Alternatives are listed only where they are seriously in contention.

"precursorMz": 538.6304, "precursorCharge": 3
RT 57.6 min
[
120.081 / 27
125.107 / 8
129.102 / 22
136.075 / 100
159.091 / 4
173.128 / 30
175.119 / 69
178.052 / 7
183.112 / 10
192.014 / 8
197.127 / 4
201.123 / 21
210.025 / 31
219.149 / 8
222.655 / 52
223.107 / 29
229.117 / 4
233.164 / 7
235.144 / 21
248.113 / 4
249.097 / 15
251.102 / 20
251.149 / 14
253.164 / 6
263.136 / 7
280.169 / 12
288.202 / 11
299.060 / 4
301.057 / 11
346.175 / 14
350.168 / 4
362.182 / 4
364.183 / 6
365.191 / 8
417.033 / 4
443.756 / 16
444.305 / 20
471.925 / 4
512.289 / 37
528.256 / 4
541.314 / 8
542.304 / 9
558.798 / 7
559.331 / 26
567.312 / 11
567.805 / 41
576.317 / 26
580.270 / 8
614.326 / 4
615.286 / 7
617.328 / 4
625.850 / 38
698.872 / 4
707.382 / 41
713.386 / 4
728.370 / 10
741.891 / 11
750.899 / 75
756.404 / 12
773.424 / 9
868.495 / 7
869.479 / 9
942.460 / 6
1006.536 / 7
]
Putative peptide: LSYVQHIVDDLRR (99%)
PTMs: none
Elemental formula: C71H116N22O21
Theoretical neutral mass: 1612.8685 Da
Precursor mass error: +0.5 ppm
Intensity explained: 79%
Bond coverage: 10 of 12
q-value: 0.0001
From protein: Fibrinogen C-terminal domain-containing protein (DPMN_055730, A0A9D4CR96)
Position in protein: 30-42
Species: Dreissena polymorpha
Neutral mass: 1612.869 Da
Peak assignments: 136.075: immonium Y, 173.128: a2+, 175.119: y1+, 183.112: b2-H2O+, 201.123: b2+, 222.655: y3++, 223.107: int. SY-CO, 229.117: int. DL, 235.144: int. YV-CO, 251.102: int. SY, 251.149: int. HI, 263.136: int. YV, 280.169: y4++, 346.175: b3-H2O+, 350.168: int. SYV, 364.183: b3+, 365.191: int. VQH, 443.756: y7++, 444.305: y3+, 471.925: y11+++, 512.289: y8++, 528.256: int. YVQH, 541.314: y4-H2O+, 542.304: y4-NH3+, 559.331: y4+, 567.312: y9-H2O++, 567.805: y9-NH3++, 576.317: y9++, 625.850: y10++, 698.872: y11-NH3++, 707.382: y11++, 728.370: b6+, 741.891: y12-H2O++, 750.899: y12++, 756.404: y6-NH3+, 773.424: y6+, 868.495: y7-H2O+, 869.479: y7-NH3+, 1006.536: y8-NH3+

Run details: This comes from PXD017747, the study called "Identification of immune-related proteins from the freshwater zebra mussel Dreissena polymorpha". Species sampled: Dreissena polymorpha. enzyme=trypsin. Mass spectrometer: Q Exactive HF.